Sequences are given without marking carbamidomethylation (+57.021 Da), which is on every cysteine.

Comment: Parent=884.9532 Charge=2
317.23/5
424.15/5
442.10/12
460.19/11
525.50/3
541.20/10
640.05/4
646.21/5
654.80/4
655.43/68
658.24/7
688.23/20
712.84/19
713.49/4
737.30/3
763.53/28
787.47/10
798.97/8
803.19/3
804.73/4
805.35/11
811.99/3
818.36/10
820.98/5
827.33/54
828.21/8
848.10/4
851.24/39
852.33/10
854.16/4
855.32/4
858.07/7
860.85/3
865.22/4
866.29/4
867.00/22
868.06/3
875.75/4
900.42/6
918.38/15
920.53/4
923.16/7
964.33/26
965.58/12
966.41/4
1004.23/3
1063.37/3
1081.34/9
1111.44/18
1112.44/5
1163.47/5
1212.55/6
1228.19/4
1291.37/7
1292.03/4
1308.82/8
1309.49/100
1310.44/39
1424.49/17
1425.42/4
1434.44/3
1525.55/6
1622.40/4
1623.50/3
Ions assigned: 317.23 (y3), 442.10 (b5-H2O), 460.19 (b5), 541.20 (y5), 640.05 (b7-H2O), 655.43 (y11++), 658.24 (b7), 688.23 (y6), 712.84 (y12++), 763.53 (y13++), 798.97 (y14++), 805.35 (b8), 818.36 (y15-H2O++), 827.33 (y15++), 851.24 (y7), 852.33 (y7 iso1), 875.75 (prec-H2O++), 900.42 (b9-H2O), 918.38 (b9), 964.33 (y8), 1063.37 (b10-H2O), 1081.34 (b10), 1111.44 (y9), 1112.44 (y9 iso1), 1212.55 (y10), 1309.49 (y11), 1310.44 (y11 iso1), 1424.49 (y12), 1425.42 (y12 iso1), 1434.44 (b13-H2O), 1525.55 (y13)
Candidate peptides:
1. DGATDPTFLYFSHGLK, 0.99
Modified residues: none; Formula: C82H117N19O25; Mass error: +25.5 ppm; Protein: Translationally-controlled tumor protein homolog (TCTP, P35681); Protein positions: 149-164; Species: Oryza sativa; Precursor neutral mass: 1767.892 Da; Residues whose order the peaks leave open: S12-H13, G14-K16

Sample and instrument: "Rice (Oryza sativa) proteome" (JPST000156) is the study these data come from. The sample was obtained from Oryza sativa. Conditions of this sample: material: undifferentiated cultured cells; extract: tryptic digest; fraction: SCX fraction 5. Enzyme used for proteolysis: trypsin. The experiment used LTQ Orbitrap as its mass spectrometer. Fragment m/z values are accurate only to about 0.5.